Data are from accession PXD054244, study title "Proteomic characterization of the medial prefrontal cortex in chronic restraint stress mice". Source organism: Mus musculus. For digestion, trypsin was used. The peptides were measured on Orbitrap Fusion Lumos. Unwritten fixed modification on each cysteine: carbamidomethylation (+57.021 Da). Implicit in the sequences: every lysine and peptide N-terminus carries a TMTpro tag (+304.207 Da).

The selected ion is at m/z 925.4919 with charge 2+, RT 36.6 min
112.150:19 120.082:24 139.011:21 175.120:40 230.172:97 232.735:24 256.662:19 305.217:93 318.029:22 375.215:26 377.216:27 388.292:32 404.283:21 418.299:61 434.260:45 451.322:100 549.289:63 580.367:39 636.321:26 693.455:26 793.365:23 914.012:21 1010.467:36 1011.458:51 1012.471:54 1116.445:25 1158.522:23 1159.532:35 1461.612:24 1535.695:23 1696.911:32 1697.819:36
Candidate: EDSSSAEFLEK
Match confidence: firm
Error: +4.9 ppm
Intensity explained: 37%
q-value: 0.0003
Organism: Mus musculus
Neutral mass: 1848.969 Da
Fragment ions: 451.322 = y1, 580.367 = y2, 693.455 = y3, 434.260 = b1, 549.289 = b2, 636.321 = b3, 1010.467 = b7, 120.082 = immonium F, 305.217 = cleaved tag